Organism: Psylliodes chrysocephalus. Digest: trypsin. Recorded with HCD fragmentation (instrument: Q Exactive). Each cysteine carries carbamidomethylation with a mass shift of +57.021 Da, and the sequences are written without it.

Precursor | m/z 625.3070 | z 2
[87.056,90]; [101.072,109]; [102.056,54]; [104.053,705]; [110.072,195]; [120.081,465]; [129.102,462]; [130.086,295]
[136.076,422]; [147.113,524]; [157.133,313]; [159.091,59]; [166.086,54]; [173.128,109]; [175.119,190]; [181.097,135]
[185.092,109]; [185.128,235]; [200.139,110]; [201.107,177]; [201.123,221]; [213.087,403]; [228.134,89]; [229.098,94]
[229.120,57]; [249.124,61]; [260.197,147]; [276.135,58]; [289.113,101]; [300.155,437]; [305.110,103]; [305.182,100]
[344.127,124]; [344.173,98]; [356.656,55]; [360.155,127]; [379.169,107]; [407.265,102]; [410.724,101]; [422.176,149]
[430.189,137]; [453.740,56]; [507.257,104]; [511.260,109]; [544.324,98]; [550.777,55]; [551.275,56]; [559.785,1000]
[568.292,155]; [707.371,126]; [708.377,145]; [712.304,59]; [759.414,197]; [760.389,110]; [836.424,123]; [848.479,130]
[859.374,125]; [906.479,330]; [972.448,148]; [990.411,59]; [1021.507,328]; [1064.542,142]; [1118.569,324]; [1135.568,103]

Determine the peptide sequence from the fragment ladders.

In neutral form, the 2+ precursor at m/z 625.3070 has a mass of 1248.599 Da.

y ladder from the C-terminus, baseline water + proton = 19.018:
y1 147.113: +128.095 = K
y2 260.197: +113.084 = L/I
y3 407.265: +147.068 = F
y4 544.324: +137.059 = H
y6 759.414: +215.090 = maybe N + T, or Q + S; order not shown
y7 906.479: +147.065 = F
y8 1021.507: +115.028 = D
y9 1118.569: +97.062 = P
Subtract the last y ion from the whole peptide (MH+): 131.04 = M

b ions read from the N-terminal end; the starting point is a proton (1.007):
b2 229.098: +228.091 = maybe M + P, or N + N; order not shown
b3 344.127: +115.029 = D
b ion 990.411: +646.284 = a gap, left open
MH+ less water exceeds the last b ion by 241.19, corresponding to maybe K + L/I; order not shown

Together the steps give MPDF<gap 215.090>HFLK, with each open stretch written as its mass. L is written for L/I.

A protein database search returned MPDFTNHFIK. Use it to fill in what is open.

Gap 215.090 -> TN (215.091)
The whole peptide comes to 1248.596 Da, against 1248.599 measured.

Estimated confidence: 0.99
Fragment annotation:
559.79 y(9) 2+
104.05 immonium M
147.11 y(1)
120.08 immonium F
129.10 y(1)-H2O
213.09 int(PD)
906.48 y(7)
1021.51 y(8)
1118.57 y(9)
130.09 y(1)-NH3
759.41 y(6)
110.07 immonium H
201.11 a(2)
422.18 b(7) 2+
260.20 y(2)
360.16 int(PDF)
344.13 b(3)
185.09 int(PD-CO)
511.26 y(8) 2+
407.27 y(3)
544.32 y(4)
229.10 b(2)
87.06 immonium N
249.12 int(FT)
990.41 b(8)
712.30 int(PDFTNH)
551.28 y(9)-NH3 2+
550.78 y(9)-H2O 2+
Probably co-isolated: LADLQTVAMSAK (2+), giving b(2) 185.13, b(3) 300.16, y(3) 305.18, y(5) 507.26, y(7) 707.37